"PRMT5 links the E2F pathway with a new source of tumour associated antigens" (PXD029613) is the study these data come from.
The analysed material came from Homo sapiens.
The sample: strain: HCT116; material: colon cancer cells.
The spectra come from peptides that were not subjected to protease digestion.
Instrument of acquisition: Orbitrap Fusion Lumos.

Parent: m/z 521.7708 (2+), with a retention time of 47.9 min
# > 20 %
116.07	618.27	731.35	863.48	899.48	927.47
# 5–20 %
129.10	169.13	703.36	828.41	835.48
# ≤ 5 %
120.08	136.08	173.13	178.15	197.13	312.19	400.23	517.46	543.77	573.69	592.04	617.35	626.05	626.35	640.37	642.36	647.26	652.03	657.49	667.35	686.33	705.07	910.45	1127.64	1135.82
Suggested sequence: REM[+15.9949]ANLPVP
Posterior probability: 99%
Modified residues: oxidation on M3
Elemental formula: C44H75N13O14S
Matched intensity: 83%
Bonds covered: 4 of 8
Source protein: Mitochondrial inner membrane protein OXA1L (OXA1L, Q15070)
Taxon: Homo sapiens
Measured neutral mass: 1041.527 Da
Assigned peaks:
y1: 116.07
y3: 312.19
b5: 618.27
b6: 731.35
b7: 828.41
b8: 927.47
y2-H2O: 197.13
b6-CH4SO: 667.35
b8-CH4SO: 863.48
b8-NH3: 910.45
a6: 703.36
a8: 899.48